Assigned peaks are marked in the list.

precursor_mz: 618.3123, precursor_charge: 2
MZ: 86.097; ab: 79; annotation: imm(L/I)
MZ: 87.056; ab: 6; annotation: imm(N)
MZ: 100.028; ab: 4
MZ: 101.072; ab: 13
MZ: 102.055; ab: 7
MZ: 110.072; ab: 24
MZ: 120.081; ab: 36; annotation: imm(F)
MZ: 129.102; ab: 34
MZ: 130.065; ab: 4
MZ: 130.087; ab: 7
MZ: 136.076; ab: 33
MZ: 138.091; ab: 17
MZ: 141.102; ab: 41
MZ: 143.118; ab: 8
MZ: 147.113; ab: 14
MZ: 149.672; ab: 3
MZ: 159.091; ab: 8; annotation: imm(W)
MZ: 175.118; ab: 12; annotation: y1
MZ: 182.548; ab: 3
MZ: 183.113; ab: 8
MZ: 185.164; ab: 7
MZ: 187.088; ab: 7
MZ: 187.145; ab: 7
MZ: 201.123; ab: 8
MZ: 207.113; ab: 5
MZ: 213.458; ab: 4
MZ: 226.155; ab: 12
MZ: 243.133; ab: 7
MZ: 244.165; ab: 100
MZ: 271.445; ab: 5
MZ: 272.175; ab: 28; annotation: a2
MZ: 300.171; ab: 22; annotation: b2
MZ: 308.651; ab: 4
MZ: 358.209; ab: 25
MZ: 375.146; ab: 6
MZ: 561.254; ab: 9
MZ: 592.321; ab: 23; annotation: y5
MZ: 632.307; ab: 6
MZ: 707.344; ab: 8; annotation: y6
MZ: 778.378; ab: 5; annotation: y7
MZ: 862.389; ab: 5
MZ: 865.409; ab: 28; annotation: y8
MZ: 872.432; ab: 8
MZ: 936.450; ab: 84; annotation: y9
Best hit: IWASADGNFVR (firm)
Mods: none; Calculated mass: 1234.6095 Da; Error: +0.5 ppm; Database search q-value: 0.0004; From protein: Candidate alpha-glycosidase Glycoside hydrolase family 31 (Fjoh_4430, A5FBI1); Protein positions: 63-73; Species: Flavobacterium johnsoniae; Observed mass: 1234.610 Da

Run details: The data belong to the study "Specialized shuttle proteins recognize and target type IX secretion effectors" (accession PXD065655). The sample under study is from Flavobacterium johnsoniae. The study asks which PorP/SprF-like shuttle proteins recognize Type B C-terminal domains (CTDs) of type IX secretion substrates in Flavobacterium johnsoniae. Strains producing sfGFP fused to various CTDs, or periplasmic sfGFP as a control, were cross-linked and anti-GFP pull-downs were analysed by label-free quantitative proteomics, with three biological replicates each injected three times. The sample: strain: CJ1827 (streptomycin-resistant derivative of ATCC 17061); material: cell lysate; medium: Casitone Yeast Extract (CYE); extract: anti-GFP co-immunoprecipitation after DSSO cross-linking. Proteolysis: trypsin. The instrument in this experiment was Q Exactive Plus. Multiply charged fragments may be listed at their singly charged m/z, since the data were charge-deconvoluted.